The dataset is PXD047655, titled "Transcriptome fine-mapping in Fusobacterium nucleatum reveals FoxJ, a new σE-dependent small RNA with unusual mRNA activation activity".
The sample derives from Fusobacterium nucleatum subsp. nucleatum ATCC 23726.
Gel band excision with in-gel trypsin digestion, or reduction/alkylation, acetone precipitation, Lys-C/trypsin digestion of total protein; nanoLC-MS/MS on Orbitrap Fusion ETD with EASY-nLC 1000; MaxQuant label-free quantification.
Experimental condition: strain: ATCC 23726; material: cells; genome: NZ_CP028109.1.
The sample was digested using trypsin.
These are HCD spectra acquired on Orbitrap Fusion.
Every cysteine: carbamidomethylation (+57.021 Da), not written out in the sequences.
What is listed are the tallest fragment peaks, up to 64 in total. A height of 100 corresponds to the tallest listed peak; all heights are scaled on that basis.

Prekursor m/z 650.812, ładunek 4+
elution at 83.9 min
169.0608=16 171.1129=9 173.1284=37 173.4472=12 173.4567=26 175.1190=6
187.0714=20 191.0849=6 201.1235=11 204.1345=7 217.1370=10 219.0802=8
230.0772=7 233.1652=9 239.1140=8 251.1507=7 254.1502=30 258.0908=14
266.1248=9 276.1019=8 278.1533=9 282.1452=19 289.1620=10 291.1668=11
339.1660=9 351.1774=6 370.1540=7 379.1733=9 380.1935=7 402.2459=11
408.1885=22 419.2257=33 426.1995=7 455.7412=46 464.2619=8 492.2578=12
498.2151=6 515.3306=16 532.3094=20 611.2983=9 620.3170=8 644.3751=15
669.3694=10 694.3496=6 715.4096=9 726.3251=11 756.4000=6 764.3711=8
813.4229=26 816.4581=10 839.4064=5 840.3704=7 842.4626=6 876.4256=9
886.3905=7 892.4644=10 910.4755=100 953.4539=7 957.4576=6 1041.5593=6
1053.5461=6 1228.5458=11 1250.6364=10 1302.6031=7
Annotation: y2 at 204.1345, y3 at 291.1668, y5 at 419.2257, y6 at 532.3094, y7 at 669.3694, y8 at 756.4000, y9 at 813.4229, y10 at 910.4755, y10^2+ at 455.7412, y13 at 1302.6031, b2 at 187.0714, y10-H2O at 892.4644, b2-H2O at 169.0608, b3-H2O at 282.1452, b4-H2O at 339.1660, b5-H2O at 426.1995, internal-GI at 171.1129, internal-SM-CO at 191.0849, internal-SM at 219.0802, internal-DN at 230.0772, internal-TH at 239.1140, internal-HI at 251.1507, internal-GSM-H2O at 258.0908, internal-HQ at 266.1248, internal-GSM at 276.1019, internal-MTH at 370.1540, internal-PGSH at 379.1733, internal-PGSHI at 492.2578, internal-MTHQ at 498.2151
Candidate: EGIGSMIMTHQIDNYPGSHIGASGK (fairly high)
Formula: C110H174N32O37S2 | Explained intensity: 54% | From protein: Pyridine nucleotide-disulfide oxidoreductase (trxB2, D5RD10) | Residues: 36-60 | Order not fixed by the main ion series: E1-G2, I3-I12, D13-Y15, G21-A22, G24-K25
Probable co-eluting peptide: SLYEAHGFTETAELINR/3 at m/z 650.99, with y1 at 175.1190, b2 at 201.1235, y2 at 289.1620, y3 at 402.2459, y4 at 515.3306, y5 at 644.3751, y6 at 715.4096, y7 at 816.4581, y11 at 1250.6364